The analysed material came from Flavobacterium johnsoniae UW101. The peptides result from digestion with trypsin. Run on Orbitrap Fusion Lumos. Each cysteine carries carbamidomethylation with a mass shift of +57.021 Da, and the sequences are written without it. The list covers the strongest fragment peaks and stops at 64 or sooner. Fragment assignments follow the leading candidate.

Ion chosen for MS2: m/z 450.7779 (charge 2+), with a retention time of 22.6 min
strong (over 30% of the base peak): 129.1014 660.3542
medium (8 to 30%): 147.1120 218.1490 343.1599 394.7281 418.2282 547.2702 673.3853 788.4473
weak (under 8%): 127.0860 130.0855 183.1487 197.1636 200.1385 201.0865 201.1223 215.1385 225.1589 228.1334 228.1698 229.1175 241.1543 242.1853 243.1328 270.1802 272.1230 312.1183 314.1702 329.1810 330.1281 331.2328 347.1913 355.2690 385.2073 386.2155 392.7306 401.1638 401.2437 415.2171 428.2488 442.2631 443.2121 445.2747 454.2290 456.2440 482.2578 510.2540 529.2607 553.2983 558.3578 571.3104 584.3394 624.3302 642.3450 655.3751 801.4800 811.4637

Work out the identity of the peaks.
| m/z | ion |
|---|---|
| 147.11 | y1 |
| 218.15 | y2 |
| 331.23 | y3 |
| 445.27 | y4 |
| 558.36 | y5 |
| 673.39 | y6 |
| 801.48 | y7 |
| 401.24 | y7++ |
| 228.17 | b2 |
| 129.10 | y1-H2O |
| 130.09 | y1-NH3 |
| 200.14 | y2-H2O |
| 201.12 | y2-NH3 |
| 428.25 | y4-NH3 |
| 655.38 | y6-H2O |
| 392.73 | y7-NH3++ |
| 553.30 | b5-NH3 |
| 442.26 | parent-NH3++ |
| 343.16 | internal-DLN |
| 456.24 | internal-DLNI |

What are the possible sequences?
VKDLNIAK
Estimated probability: 0.99
Competing matches: none close

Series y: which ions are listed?
y1, y2, y3, y4, y5, y6 and y7.

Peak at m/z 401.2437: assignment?
At m/z 401.2437 the ion is y7++, which denotes the last 7 residues (KDLNIAK), charge 2+.

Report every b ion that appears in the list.
b2.

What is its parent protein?
Translocation and assembly module TamB C-terminal domain-containing protein (Fjoh_1899, A5FIP0), residues 487 to 494.